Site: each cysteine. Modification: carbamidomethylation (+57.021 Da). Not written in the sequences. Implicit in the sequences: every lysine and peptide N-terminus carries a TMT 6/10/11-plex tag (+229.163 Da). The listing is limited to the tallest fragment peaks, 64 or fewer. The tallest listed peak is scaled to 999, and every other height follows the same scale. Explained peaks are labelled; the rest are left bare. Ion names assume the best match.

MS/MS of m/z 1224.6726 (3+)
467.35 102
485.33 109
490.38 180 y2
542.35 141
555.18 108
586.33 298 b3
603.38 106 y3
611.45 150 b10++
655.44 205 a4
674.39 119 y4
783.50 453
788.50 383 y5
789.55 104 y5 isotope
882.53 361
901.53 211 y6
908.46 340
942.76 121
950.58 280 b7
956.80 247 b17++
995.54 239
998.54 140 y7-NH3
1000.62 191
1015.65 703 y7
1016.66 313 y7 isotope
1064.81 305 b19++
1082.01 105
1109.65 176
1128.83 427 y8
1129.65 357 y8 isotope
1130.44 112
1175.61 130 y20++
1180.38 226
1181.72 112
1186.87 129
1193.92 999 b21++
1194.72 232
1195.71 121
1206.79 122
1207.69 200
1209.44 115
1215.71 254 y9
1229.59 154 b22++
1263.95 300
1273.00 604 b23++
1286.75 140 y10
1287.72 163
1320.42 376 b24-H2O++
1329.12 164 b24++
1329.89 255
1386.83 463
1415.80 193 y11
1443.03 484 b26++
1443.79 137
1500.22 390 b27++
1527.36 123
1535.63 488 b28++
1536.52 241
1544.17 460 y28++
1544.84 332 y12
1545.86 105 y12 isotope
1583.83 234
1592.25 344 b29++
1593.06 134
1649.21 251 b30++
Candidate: RTVPPAVTGITFLSGGQSEEEASINLNAINK
Match confidence: 99%
Elemental formula: C155[13C]8H269N41[15N]2O52
Bond coverage: 17 of 30
Protein's organism: Homo sapiens

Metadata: The sample was sourced from Homo sapiens. The sample: fraction: 17. Proteins were digested with trypsin. Data were collected with CID fragmentation on Orbitrap Fusion Lumos. Expect fragment mass errors of up to 0.5 m/z.